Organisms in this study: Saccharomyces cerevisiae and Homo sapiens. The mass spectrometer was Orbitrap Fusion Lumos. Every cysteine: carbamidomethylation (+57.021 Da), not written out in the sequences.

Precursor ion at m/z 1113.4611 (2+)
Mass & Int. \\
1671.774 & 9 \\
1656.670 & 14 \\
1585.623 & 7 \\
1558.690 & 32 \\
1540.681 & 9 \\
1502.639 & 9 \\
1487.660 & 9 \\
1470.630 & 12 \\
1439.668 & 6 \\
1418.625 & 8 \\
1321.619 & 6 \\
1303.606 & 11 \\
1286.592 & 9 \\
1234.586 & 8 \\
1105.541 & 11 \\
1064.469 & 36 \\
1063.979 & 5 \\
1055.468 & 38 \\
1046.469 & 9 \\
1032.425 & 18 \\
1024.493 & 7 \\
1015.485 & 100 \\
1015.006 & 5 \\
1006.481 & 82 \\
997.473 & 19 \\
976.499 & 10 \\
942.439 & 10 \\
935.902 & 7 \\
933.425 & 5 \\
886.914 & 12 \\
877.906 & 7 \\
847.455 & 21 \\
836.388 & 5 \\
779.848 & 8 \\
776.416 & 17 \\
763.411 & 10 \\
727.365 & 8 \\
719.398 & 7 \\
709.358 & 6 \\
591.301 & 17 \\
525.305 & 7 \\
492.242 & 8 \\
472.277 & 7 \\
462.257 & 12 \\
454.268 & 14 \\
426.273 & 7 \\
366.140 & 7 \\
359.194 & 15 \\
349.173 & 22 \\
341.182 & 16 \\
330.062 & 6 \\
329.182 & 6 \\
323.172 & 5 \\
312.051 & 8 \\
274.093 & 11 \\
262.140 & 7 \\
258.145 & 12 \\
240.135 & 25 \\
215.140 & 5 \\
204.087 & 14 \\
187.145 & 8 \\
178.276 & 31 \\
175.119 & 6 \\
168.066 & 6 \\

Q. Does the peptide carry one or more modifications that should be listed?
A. Yes, it is modified: phosphorylation on S6 and phosphorylation on S8.

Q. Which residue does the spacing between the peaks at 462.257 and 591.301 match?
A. The residue matching the gap of 129.044 is glutamate (E), residue mass 129.043.

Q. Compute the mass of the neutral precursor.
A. M = (m/z − 1.00728) × 2 = 2224.908 Da.

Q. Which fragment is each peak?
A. 262.140 [y2 +DK] | 349.173 [y3 +S] | 462.257 [y4 +L] | 591.301 [y5 +E] | 719.398 [y6 +K] | 776.416 [y7 +G] | 847.455 [y8 +A] | 976.499 [y9 +E] | 1105.541 [y10 +E] | 1234.586 [y11 +E] | 258.145 [b2 +EK] | 359.194 [b3 +T] | 472.277 [b4 +I] | 1303.606 [y12-H3PO4] | 1418.625 [y13-H3PO4] | 1585.623 [y14-H3PO4] | 1656.670 [y15-H3PO4] | 935.902 [y17-H3PO4++] | 240.135 [b2-H2O] | 341.182 [b3-H2O] | 454.268 [b4-H2O] | 525.305 [b5-H2O] | 727.365 [b7-H3PO4] | 1064.469 [p-H3PO4++]

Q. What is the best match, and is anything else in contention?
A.
  EKTIAS[Phospho]DS[Phospho]EEEAGKELSDK | 0.99

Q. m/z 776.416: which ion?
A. The ion observed at m/z 776.416 is y7. It represents the last 7 residues (GKELSDK), charge 1+.

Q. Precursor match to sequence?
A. Compared with the calculated m/z (1113.4586), the error amounts to +2.3 ppm.